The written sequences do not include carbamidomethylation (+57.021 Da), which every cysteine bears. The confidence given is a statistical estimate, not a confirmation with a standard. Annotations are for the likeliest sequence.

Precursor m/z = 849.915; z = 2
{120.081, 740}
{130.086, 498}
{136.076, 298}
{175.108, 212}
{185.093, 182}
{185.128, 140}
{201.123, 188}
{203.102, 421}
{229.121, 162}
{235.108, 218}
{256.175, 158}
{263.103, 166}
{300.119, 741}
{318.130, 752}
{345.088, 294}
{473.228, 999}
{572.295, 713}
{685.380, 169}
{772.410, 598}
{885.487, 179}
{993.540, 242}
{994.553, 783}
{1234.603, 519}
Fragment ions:
256.175: y2 +TK(+8.01)
473.228: y4 +GC
572.295: y5 +V
685.380: y6 +I
772.410: y7 +S
885.487: y8 +L
203.102: b2 +TT
318.130: b3 +D
185.093: b2-H2O
300.119: b3-H2O
175.108: a2
201.123: internal LS
235.108: internal FS
263.103: internal DF
120.081: Imm-F
Possible sequences: {"TTDFSDFLSIVGCTK(+8.01)": "99%"}
Chemical formula: C68[13C]6H115N15[15N]2O26S
Theoretical neutral mass: 1697.8062 Da
Protein: Cysteine and histidine-rich domain-containing protein 1 (CHORDC1, Q9UHD1)

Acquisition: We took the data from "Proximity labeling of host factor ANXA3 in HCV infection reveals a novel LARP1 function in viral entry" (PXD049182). Conditions of this sample: organism: Homo sapiens; hepatitis C virus; strain: Huh7.5; material: cell lysate streptavidin pull-down; extract: biotinylated proteins, streptavidin enrichment, in-gel trypsin digest. Protein cleavage by trypsin. These are HCD spectra acquired on Q Exactive.